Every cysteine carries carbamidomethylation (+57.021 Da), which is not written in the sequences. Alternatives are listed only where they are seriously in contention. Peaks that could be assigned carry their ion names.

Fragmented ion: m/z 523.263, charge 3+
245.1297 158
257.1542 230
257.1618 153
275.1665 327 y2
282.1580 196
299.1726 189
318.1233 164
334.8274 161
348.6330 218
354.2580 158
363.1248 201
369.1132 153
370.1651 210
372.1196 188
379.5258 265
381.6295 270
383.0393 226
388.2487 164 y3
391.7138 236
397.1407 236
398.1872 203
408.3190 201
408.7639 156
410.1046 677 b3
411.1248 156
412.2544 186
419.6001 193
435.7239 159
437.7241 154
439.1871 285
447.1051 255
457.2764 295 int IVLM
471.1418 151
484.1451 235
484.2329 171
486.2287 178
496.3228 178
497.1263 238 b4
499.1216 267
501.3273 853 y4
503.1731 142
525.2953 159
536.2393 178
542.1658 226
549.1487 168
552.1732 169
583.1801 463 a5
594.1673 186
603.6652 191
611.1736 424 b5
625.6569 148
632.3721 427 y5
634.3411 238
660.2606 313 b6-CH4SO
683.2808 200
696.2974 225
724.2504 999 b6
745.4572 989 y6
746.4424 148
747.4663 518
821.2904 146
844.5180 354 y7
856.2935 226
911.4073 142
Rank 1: M[Oxidation]DM[Oxidation]SNIVLMLIQK (99%)
PTMs: oxidation on M1 and oxidation on M3
Monoisotopic mass: 1566.7820 Da
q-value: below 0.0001
Observed mass: 1566.767 Da

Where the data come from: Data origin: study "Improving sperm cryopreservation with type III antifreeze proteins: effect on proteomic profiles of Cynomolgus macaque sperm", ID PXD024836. Recorded for this sample: organism: Macaca fascicularis; material: sperm. The protease used was trypsin. Tandem mass spectra were obtained on timsTOF Pro.